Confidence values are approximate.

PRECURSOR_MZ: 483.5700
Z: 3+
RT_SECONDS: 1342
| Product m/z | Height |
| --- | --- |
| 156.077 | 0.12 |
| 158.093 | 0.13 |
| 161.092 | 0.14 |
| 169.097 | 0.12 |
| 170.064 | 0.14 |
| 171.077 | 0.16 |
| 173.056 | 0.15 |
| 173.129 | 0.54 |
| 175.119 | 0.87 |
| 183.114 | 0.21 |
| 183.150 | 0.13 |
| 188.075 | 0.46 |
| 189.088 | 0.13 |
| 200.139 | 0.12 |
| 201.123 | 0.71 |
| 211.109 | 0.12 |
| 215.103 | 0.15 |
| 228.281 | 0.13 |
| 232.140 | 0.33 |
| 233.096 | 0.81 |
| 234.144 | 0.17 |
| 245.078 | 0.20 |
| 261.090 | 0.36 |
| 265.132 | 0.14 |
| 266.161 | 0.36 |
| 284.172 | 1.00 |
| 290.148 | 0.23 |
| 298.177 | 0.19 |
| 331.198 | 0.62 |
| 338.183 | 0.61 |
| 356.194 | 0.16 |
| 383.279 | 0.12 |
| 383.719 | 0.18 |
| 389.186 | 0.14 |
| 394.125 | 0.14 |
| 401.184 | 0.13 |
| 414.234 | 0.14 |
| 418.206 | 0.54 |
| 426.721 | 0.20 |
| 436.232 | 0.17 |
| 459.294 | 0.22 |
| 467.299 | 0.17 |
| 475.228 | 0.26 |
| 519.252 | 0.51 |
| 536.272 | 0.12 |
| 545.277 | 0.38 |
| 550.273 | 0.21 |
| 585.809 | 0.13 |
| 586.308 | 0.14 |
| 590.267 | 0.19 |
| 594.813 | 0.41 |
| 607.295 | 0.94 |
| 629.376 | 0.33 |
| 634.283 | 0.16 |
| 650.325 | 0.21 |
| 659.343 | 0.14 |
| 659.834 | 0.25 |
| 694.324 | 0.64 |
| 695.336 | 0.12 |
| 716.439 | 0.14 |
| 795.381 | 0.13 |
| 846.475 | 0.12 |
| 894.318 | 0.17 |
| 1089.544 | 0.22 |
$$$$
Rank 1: MEVDEEEKKPSK
Match probability: 99%
Modifications: none
Intensity explained: 24%
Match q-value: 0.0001
Taxon: Bombyx mori
Explained peaks: {"a2": 233.096, "y2": 234.144, "b2": 261.090, "y3": 331.198, "y7-H2O++": 414.234, "y4": 459.294, "y9-H2O++": 536.272, "y9++": 545.277, "y10-H2O++": 585.809, "y10-H2O++ 13C": 586.308, "y10++": 594.813, "y11-H2O++": 650.325, "y11++": 659.343, "y6": 716.439, "y9": 1089.544}
Probable second peptide in the scan: GDTSGNFNR (2+), giving b2 173.056, y1 175.119, y3 436.232, y4 550.273, y5 607.295, y6 694.324, y7 795.381

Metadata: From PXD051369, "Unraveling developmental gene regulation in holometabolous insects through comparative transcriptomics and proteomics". This sample is of Bombyx mori origin. Cleaved with trypsin. The instrument was Orbitrap Exploris 480, and the fragmentation method was HCD.